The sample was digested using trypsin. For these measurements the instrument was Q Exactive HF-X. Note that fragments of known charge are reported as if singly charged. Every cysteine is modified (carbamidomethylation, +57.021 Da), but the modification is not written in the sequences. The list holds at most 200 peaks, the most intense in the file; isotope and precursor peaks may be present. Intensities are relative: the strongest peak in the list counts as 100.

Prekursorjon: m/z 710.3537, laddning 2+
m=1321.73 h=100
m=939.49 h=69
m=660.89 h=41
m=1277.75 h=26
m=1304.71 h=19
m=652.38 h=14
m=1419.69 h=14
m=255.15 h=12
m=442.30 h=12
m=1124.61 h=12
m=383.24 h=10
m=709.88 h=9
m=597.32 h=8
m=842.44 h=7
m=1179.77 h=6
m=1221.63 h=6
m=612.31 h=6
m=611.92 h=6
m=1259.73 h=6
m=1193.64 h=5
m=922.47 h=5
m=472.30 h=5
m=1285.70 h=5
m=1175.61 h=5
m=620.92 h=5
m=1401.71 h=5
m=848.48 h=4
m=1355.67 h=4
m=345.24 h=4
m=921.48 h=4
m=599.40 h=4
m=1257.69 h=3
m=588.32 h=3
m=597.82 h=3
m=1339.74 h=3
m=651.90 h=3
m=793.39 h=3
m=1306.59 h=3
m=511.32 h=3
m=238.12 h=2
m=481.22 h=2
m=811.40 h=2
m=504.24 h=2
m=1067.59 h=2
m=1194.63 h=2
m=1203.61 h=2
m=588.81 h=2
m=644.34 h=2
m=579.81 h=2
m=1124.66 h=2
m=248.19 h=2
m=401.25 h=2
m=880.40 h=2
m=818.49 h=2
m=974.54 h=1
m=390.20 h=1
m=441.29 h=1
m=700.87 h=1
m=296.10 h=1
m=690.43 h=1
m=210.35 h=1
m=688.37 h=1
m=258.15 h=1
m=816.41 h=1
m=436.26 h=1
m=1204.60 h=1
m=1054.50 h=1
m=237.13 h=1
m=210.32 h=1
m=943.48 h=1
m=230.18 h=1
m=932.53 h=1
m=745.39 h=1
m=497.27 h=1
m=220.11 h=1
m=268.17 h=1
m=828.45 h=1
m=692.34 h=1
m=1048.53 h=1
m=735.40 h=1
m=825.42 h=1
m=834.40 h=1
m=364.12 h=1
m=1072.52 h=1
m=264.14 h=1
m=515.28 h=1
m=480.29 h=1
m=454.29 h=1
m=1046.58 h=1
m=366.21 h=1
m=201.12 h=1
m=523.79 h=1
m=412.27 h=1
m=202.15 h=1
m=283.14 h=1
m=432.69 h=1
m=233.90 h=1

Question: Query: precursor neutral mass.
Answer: That works out to 1418.693 Da: (m/z − 1.00728) × 2.

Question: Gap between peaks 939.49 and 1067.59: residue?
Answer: The gap is 128.10, which matches lysine (K), residue mass 128.09.

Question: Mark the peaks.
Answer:
y3 +NEK	390.20
y4 +N	504.24
y6 +LQ	745.39
y7 +P	842.44
y8 +P	939.49
y9 +K	1067.59
y10 +G	1124.61
b2 +KS(+79.97)	296.10
b4 +GK	481.22
y2-H2O	258.15
y7-NH3	825.42
y8-H2O	921.48
y8-NH3	922.47
y11-H3PO4	1193.64
y11-H3PO4++	597.32
b3-H3PO4	255.15
b4-H3PO4	383.24
b5-H3PO4	480.29
b7-H3PO4	690.43
b8-H3PO4	818.49
b9-H3PO4	932.53
b10-H3PO4	1046.58
b10-H3PO4++	523.79
b11-H3PO4	1175.61
b11-H3PO4++	588.32
int. PPLQ	436.26

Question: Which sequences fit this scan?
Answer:
1. KS(+79.97)GKPPLQNNEK	0.99

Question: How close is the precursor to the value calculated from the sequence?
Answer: Calculated m/z 710.3532 implies an error of +0.7 ppm.

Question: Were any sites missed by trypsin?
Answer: Cleavage was missed after K1, for a total of 1.

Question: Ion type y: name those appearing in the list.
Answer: y3, y4, y6, y7, y8, y9 and y10.

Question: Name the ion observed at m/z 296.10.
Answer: Peak at m/z 296.10, assigned b2: the first 2 residues (KS), charge 1+.